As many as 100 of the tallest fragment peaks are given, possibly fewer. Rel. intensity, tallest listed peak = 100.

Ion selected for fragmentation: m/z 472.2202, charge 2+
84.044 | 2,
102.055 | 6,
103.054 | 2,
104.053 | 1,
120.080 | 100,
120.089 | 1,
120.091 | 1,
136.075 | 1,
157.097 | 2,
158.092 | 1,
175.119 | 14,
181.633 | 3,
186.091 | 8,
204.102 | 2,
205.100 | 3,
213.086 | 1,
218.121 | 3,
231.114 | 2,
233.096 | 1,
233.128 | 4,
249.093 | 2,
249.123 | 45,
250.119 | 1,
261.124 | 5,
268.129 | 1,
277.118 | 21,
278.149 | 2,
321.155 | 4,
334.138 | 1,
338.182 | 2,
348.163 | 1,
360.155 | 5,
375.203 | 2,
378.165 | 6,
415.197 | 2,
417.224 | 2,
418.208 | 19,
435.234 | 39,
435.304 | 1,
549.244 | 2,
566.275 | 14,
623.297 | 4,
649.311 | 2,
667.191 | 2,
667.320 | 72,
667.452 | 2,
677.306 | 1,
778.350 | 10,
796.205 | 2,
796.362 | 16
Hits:
1. FETMPYR: confident
Share of listed intensity explained: 89%
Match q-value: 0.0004
Precursor neutral mass: 942.426 Da
Peptide ends: one end was not made by the enzyme
Order taken from the database: none
Identified fragments: 84.044 E-H2O immonium | 102.055 E immonium | 104.053 M immonium | 120.080 F immonium | 136.075 Y immonium | 158.092 y1-NH3 | 175.119 y1 | 205.100 int(TM-CO) | 233.096 int(TM) | 233.128 int(PY-CO) | 249.123 a2 | 261.124 int(PY) | 277.118 b2 | 321.155 y2-NH3 | 338.182 y2 | 360.155 b3-H2O | 378.165 b3 | 417.224 y3-H2O | 418.208 y3-NH3 | 435.234 y3 | 549.244 y4-NH3 | 566.275 y4 | 649.311 y5-H2O | 667.320 y5 | 778.350 y6-H2O | 796.362 y6

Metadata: This one is from Arabidopsis thaliana. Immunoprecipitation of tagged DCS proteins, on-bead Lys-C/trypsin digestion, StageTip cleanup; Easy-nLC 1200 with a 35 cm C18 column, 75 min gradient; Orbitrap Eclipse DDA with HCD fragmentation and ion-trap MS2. The sample: genotype: DCS1 overexpression (YFP tag); treatment: immunoprecipitation bait DCS1 (YFP tag). Cleavage enzyme: trypsin. Fragmentation by HCD.